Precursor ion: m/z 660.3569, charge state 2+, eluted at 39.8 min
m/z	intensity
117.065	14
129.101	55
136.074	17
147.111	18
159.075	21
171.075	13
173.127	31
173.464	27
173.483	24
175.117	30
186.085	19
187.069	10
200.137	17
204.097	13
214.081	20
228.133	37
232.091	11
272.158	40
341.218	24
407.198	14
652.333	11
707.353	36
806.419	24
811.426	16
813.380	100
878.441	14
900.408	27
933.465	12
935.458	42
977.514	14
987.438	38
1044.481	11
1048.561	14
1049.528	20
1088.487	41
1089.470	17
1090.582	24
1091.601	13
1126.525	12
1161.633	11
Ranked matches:
1) TGLLEVSEDKTK (near certain)
PTMs: none; Elemental formula: C56H98N14O22; Error: +0.9 ppm; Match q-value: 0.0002; Observed mass: 1318.699 Da; Order not fixed by the main ion series: T1-G2, S7-T11
Matched peaks: 147.111 y1, 707.353 y6, 806.419 y7, 935.458 y8, 1161.633 y10, 159.075 b2, 272.158 b3, 129.101 y1-H2O

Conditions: The sample was taken from Labeo rohita. The sample: material: intestine tissue; treatment: vehicle (PBS injection); time: 48 hours post infection. Enzyme used for proteolysis: trypsin. Instrument: Orbitrap Fusion, HCD.